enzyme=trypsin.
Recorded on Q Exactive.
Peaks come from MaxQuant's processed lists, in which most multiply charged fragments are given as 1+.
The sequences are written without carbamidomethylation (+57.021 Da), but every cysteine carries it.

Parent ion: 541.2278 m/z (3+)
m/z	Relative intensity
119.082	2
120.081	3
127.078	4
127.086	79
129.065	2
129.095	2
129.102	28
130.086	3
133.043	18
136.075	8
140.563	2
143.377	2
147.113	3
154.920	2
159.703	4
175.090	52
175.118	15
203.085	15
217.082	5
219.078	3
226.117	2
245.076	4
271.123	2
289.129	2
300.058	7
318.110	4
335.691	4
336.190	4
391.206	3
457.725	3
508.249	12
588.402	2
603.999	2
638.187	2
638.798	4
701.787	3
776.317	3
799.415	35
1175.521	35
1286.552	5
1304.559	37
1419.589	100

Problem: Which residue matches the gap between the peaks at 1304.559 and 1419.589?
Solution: The gap amounts to 115.030; the matching residue is aspartate (D) at residue mass 115.027.

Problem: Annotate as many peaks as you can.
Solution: 175.118: y1 | 335.691: y6^2 | 799.415: y7 | 457.725: y8^2 | 508.249: y9^2 | 1175.521: y10 | 1304.559: y11 | 1419.589: y12 | 203.085: b2 | 318.110: b3 | 391.206: y7-H2O^2 | 1286.552: y11-H2O | 701.787: y12-NH3^2 | 175.090: a2 | 217.082: TD internal | 226.117: PQ internal | 245.076: DE internal | 133.043: C(cam) immonium

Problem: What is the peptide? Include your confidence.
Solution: AMDECTDEGGRPQR (99%)